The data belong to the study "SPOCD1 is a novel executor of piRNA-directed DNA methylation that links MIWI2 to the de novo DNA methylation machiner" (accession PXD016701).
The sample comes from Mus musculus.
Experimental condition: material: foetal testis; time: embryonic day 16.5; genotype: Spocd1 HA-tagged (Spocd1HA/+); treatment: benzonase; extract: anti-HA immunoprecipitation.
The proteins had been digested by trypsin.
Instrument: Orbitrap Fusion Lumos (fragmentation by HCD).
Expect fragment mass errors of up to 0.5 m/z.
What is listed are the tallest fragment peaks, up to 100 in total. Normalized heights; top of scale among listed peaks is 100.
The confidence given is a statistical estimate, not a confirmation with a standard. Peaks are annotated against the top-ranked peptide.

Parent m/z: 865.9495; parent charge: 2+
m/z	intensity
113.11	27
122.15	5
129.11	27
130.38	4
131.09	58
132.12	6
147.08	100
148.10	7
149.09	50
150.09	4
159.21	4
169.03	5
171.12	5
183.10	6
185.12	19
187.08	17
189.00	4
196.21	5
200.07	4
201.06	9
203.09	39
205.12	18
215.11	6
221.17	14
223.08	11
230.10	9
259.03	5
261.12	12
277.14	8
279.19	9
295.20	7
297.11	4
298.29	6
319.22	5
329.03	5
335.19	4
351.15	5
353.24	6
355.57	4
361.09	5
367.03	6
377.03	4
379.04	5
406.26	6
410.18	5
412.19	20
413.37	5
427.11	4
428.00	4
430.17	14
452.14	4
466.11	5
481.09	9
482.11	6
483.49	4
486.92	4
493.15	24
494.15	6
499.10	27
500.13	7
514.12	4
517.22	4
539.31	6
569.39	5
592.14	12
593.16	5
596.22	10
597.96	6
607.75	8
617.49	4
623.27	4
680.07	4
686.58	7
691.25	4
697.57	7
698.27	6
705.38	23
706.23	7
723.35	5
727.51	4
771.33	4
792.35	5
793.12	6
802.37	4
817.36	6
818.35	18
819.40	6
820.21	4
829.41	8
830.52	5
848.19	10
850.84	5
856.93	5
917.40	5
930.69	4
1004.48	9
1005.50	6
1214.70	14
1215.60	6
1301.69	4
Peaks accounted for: 319.22 y3+ | 406.26 y4+ | 493.15 y5+ | 592.14 y6+ | 705.38 y7+ | 818.35 y8+ | 917.40 y9+ | 1004.48 y10+ | 1214.70 y12+ | 1301.69 y13+ | 215.11 b2+ | 329.03 b3+ | 430.17 b4+ | 517.22 b5+ | 412.19 b4-H2O+ | 499.10 b5-H2O+ | 596.22 b6-H2O+ | 187.08 a2+ | 413.37 b4-H2O+ M+1 | 494.15 y5+ M+1 | 593.16 y6+ M+1 | 706.23 y7+ M+1 | 819.40 y8+ M+1 | 1005.50 y10+ M+1 | 1215.60 y12+ M+1
Ranking:
* [+42.0106]-GDNTSPISVILVSSGSR (99%)
PTMs: acetylation on the N-terminus; Elemental formula: C72H123N21O28; Error: -0.1 ppm; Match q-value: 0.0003; Source protein: GATOR1 complex protein NPRL3 (Nprl3, Q8VIJ8); Protein positions: 2-18; Protein's organism: Mus musculus; Order taken from the database: G1-D2, P6-I7, G15-R17